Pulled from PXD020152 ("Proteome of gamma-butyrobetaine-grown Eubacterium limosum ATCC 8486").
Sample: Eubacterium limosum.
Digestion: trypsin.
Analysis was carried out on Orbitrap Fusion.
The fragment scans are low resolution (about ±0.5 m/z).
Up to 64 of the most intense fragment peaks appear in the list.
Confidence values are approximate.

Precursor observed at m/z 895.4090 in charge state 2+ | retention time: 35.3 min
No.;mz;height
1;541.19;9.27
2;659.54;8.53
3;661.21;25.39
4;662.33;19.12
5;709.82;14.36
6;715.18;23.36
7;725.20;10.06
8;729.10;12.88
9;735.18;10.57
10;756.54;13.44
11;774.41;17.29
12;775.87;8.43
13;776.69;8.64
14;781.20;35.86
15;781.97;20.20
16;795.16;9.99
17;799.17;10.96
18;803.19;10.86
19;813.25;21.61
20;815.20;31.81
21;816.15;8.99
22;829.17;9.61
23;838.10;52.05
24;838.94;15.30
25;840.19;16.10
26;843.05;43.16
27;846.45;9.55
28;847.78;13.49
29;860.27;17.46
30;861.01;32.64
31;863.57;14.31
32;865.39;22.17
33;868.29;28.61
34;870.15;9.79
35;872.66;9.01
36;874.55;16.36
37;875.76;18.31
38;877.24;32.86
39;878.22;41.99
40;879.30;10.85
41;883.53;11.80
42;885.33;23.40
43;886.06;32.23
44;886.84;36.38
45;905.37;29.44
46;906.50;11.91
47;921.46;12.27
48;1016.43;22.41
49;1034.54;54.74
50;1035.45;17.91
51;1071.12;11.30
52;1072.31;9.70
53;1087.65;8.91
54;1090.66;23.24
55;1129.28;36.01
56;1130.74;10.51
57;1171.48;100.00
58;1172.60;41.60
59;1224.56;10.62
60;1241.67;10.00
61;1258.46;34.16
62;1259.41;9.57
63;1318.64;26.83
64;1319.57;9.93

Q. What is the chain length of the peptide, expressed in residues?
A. A total of 14 residues.

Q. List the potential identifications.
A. DINEFHEMLEEVER
Match confidence: very strong, 99%

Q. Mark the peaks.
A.
m/z 661.21: y5
m/z 774.41: y6
m/z 781.20: y12^2
m/z 838.10: y13^2
m/z 868.29: b7-NH3
m/z 885.33: b7
m/z 886.06: prec-H2O^2
m/z 905.37: y7
m/z 906.50: y7 13C
m/z 1016.43: b8 or y8-H2O
m/z 1034.54: y8
m/z 1035.45: y8 13C
m/z 1129.28: b9
m/z 1171.48: y9
m/z 1172.60: y9 13C
m/z 1258.46: b10
m/z 1259.41: b10 13C
m/z 1318.64: y10
m/z 1319.57: y10 13C